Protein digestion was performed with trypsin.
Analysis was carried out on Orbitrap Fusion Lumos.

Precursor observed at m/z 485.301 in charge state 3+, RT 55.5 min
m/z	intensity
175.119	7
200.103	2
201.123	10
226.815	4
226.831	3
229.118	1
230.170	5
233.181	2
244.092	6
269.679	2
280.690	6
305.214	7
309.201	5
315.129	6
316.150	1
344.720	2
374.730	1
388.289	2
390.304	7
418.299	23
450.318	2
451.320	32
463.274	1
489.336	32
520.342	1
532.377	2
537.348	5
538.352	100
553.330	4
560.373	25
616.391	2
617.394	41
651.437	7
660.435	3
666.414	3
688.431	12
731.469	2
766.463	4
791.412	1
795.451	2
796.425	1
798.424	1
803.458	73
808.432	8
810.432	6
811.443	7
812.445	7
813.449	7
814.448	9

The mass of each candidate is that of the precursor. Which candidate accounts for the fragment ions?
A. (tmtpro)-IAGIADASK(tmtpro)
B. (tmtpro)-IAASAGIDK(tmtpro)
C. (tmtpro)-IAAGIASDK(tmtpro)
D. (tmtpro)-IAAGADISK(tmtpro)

Result: D, (tmtpro)-IAAGADISK(tmtpro). The b and y ion matches total 6 for A, 4 for B, 5 for C and 11 for D.

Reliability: near certain, 99%
Labelled peaks: y1 +K(tmtpro) at 451.320; y2 +S at 538.352; y2(2+) at 269.679; y3 +I at 651.437; y4 +D at 766.463; b1 +(tmtpro)-I at 418.299; b2 +A at 489.336; b3 +A at 560.373; b4 +G at 617.394; b5 +A at 688.431; b6 +D at 803.458; y2-H2O at 520.342; y4-H2O(2+) at 374.730; a1 at 390.304; a3 at 532.377; a5 at 660.435; internal-AAG at 200.103; internal-IS at 201.123; internal-DI at 229.118; internal-GAD at 244.092; internal-AGAD at 315.129; internal-DIS at 316.150; intact tag at 305.214